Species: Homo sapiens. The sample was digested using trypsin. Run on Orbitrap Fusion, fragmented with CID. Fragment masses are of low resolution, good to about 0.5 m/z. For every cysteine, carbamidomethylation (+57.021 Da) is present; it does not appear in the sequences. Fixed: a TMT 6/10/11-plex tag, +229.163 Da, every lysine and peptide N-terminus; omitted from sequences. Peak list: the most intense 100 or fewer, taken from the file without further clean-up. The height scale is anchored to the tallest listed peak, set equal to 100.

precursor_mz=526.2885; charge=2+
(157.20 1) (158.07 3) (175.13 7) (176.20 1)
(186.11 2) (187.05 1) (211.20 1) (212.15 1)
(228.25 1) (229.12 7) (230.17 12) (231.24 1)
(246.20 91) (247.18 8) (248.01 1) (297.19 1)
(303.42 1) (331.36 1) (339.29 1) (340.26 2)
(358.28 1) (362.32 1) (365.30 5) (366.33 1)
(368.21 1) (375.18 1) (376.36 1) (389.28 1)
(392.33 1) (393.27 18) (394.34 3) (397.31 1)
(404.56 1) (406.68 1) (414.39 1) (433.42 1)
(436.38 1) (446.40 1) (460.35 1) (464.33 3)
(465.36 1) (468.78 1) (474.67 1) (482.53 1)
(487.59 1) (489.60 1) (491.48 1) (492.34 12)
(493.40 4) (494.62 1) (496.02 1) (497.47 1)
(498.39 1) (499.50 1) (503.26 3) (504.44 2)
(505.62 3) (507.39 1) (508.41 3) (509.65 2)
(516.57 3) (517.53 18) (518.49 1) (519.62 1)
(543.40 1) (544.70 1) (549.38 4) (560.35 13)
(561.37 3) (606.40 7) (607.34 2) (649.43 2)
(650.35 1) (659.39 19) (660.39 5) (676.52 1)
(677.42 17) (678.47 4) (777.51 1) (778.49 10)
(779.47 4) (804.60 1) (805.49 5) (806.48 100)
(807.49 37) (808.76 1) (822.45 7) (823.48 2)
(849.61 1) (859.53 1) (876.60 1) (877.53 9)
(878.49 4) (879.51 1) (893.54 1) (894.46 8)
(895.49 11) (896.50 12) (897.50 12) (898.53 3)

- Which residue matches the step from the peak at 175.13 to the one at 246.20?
  Subtraction gives 71.07, which matches the residue mass of alanine (A) (71.04).

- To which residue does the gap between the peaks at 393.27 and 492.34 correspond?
  That is a gap of 99.07, so it matches valine (V) (residue mass 99.07).

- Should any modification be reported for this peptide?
  No.

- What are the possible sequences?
    YVGGAEAR (confidence 99%)

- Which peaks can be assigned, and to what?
  806.48,b6
246.20,y2
807.49,b6 M+1
659.39,y7
393.27,b1
517.53,precursor-H2O(2+)
677.42,b5
560.35,y6
492.34,b2
778.49,a6
877.53,b7
175.13,y1
606.40,b4
229.12,y2-NH3
365.30,a1
660.39,y7 M+1
878.49,b7 M+1
678.47,b5 M+1
549.38,b3
493.40,b2 M+1
394.34,b1 M+1
464.33,a2
158.07,y1-NH3
503.26,y5
561.37,y6 M+1
607.34,b4 M+1
649.43,a5

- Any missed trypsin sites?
  No.

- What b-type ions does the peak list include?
  b1, b2, b3, b4, b5, b6 and b7.

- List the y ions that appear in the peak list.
  y1, y2, y5, y6 and y7.